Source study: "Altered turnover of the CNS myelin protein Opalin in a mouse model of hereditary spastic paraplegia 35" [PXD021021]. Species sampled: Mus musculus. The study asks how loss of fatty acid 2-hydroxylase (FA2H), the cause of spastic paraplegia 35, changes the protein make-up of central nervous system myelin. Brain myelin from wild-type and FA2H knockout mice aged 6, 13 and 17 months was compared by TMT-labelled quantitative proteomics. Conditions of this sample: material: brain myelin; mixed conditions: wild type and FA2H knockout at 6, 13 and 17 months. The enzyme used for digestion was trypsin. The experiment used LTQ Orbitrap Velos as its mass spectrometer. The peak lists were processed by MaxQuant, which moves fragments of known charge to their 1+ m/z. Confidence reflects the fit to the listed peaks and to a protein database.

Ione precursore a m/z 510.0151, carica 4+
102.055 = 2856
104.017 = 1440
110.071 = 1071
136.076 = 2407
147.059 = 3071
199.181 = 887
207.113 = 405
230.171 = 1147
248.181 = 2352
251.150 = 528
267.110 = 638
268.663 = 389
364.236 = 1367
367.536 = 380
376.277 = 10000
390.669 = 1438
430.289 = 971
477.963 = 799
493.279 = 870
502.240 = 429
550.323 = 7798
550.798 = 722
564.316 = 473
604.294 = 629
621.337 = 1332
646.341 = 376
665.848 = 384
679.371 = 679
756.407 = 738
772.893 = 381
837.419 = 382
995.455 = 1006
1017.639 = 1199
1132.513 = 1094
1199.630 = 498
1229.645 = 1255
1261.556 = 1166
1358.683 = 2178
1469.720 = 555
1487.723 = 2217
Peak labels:
  376.277 y1
  550.323 y2
  679.371 y3
  550.798 b8^2+
  1229.645 b9
  1358.683 b10
  1487.723 b11
  1469.720 b11-H2O
  251.150 int(IH)
  267.110 int(HE)
  102.055 immonium E
  110.071 immonium H
  136.076 immonium Y
  230.171 tag ion
Call: (+229.16)-IIHEAGYSEEEC(+71.04)K(+229.16), fairly confident, 90%
Molecular formula: C83[13C]8H143N19[15N]2O29S | Monoisotopic mass: 2036.0290 Da | Mass error: +1.1 ppm | Share of listed intensity explained: 58% | Cleavages seen: 5 of 12 | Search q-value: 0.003 | Organism: Mus musculus | Order taken from the database: I1-S8